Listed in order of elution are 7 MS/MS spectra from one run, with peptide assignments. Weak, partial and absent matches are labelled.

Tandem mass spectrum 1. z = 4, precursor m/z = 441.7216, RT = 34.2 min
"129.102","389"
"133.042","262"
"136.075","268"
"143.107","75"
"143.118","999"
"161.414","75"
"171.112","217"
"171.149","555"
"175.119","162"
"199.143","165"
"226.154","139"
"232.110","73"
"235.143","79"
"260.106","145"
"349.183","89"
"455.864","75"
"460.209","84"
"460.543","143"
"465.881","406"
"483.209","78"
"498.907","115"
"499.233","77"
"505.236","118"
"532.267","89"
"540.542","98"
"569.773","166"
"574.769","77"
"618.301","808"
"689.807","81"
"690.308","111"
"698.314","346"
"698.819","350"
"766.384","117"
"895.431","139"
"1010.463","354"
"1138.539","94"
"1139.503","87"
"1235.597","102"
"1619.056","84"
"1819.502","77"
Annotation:
| m/z | ion |
|---|---|
| 133.042 | immonium C(cam) |
| 136.075 | immonium Y |
| 143.118 | a2 |
| 171.112 | b2 |
| 171.149 | int. VV-CO |
| 175.119 | y1 |
| 199.143 | int. VV |
| 226.154 | int. PK |
| 232.110 | int. VC(cam)-CO |
| 260.106 | int. VC(cam) |
| 465.881 | y10+++ |
| 498.907 | y11+++ |
| 569.773 | y8++ |
| 618.301 | y9++ |
| 689.807 | y10-NH3++ |
| 690.308 | y10-NH3++ 13C |
| 698.314 | y10++ |
| 698.819 | y10++ 13C |
| 766.384 | y5 |
| 895.431 | y6 |
| 1010.463 | y7 |
| 1138.539 | y8 |
| 1235.597 | y9 |
Assignment: AVVVC(cam)PKDED(cam)YKQR [0.45] or AVVVC(cam)PKDEDYK(cam)QR [0.25] or something else [0.30]

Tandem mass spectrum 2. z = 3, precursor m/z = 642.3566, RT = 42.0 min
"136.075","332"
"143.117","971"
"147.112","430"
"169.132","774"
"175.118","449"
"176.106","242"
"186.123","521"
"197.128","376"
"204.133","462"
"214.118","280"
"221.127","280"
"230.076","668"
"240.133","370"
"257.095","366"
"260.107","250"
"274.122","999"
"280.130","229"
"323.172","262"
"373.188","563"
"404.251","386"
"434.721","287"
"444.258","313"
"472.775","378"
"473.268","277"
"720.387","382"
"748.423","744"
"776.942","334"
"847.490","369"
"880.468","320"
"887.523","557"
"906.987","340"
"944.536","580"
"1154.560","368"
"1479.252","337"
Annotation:
| m/z | ion |
|---|---|
| 186.123 | y1-H2O |
| 204.133 | y1 |
| 274.122 | b2 |
| 373.188 | b3 |
| 404.251 | y3 |
| 472.775 | y8++ |
| 720.387 | y12++ |
| 748.423 | y6 |
| 776.942 | y13++ |
| 847.490 | y7 |
| 880.468 | b7 |
| 944.536 | y8 |
Assignment: LC(cam)VLHEKTPVSEKVTK(cam) [0.60] or LC(cam)VLHEKTPVSE(cam)KVTK [0.10] or something else [0.30]

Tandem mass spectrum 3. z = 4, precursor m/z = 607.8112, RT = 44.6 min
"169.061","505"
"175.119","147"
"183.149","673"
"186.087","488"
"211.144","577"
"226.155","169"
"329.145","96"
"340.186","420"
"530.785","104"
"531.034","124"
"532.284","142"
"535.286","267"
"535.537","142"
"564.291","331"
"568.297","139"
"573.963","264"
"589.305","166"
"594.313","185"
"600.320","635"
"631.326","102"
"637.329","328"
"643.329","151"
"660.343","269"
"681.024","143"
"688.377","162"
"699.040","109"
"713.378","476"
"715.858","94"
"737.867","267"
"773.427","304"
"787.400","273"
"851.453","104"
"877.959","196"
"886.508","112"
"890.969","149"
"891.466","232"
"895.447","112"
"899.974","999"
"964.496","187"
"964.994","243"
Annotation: nothing assigned
Assignment: no peptide assigned

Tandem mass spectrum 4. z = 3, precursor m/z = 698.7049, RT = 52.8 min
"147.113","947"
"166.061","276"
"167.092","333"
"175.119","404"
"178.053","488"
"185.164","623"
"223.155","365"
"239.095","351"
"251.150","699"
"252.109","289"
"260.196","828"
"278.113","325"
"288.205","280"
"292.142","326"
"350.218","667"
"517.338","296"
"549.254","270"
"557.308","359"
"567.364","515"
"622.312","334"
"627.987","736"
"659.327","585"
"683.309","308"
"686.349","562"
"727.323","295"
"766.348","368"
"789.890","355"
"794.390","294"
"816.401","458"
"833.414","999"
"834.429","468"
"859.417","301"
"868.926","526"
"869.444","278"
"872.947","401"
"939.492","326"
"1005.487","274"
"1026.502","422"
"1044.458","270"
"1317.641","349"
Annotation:
| m/z | ion |
|---|---|
| 147.113 | y1 |
| 185.164 | a2 |
| 260.196 | y2 |
| 350.218 | b3 |
| 517.338 | y5 |
| 627.987 | y17+++ |
| 659.327 | y12++ |
| 816.401 | y15++ |
| 859.417 | b16-H2O++ |
| 872.947 | y16++ |
| 939.492 | y9 |
| 1026.502 | y10 |
| 1317.641 | y12 |
Assignment: VIHLSNLPH(cam)SGYSDSAVLK [0.40] or something else [0.60]

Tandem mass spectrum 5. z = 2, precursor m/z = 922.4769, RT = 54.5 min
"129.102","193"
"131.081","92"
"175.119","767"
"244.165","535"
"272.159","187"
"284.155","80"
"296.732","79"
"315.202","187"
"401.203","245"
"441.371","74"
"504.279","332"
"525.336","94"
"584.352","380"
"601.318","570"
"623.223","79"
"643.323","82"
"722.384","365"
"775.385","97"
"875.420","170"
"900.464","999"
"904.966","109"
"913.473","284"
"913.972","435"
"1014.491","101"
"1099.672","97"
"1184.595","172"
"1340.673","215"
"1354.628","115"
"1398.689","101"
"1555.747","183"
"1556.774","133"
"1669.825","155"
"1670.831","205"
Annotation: nothing assigned
Assignment: none found

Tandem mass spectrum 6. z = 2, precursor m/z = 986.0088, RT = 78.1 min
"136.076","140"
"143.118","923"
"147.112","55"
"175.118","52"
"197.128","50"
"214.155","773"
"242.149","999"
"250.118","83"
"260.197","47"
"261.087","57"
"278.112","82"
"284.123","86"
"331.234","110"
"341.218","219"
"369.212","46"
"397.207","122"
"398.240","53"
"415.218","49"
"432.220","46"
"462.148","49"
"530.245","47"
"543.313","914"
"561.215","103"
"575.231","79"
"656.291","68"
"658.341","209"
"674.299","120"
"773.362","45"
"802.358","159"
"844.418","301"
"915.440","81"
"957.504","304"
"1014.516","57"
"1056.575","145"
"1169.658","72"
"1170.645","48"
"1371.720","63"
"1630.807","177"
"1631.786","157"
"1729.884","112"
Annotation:
| m/z | ion |
|---|---|
| 143.118 | a1 |
| 147.112 | y1 |
| 214.155 | a2 |
| 242.149 | b2 |
| 260.197 | y2 |
| 284.123 | int. PDA |
| 331.234 | y3 |
| 341.218 | b3 |
| 397.207 | int. PDAL |
| 398.240 | b4 |
| 415.218 | int. SDLV |
| 543.313 | y5 |
| 658.341 | y6 |
| 802.358 | b8 |
| 844.418 | y7 |
| 915.440 | b9 |
| 957.504 | y8 |
| 1014.516 | b10 |
| 1056.575 | y9 |
| 1169.658 | y10 |
| 1371.720 | y12 |
| 1630.807 | y15 |
Assignment: (cam)-IAVGSDSDLVIWDPDALK [0.75] or something else [0.25]

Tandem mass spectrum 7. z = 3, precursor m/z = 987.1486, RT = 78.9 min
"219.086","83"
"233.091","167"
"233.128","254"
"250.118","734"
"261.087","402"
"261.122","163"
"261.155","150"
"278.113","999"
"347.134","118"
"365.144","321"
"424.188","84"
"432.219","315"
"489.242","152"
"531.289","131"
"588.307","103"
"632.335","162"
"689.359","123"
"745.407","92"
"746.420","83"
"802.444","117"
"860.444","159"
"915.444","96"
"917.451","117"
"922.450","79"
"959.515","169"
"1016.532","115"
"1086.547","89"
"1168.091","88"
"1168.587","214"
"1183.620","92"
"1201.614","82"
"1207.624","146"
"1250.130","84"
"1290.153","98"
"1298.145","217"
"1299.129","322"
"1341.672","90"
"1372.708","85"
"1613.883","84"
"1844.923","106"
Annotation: nothing assigned
Assignment: unassigned

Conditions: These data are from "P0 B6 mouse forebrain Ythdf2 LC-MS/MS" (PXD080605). Taxonomy: Mus musculus. Sample details: strain: C57BL/6; material: forebrain; time: postnatal day 0; genotype: wild type; treatment: Ythdf2 antibody pull-down; extract: co-immunoprecipitation, in-gel digest. Enzyme used for proteolysis: trypsin. Acquisition: HCD on Q Exactive Plus.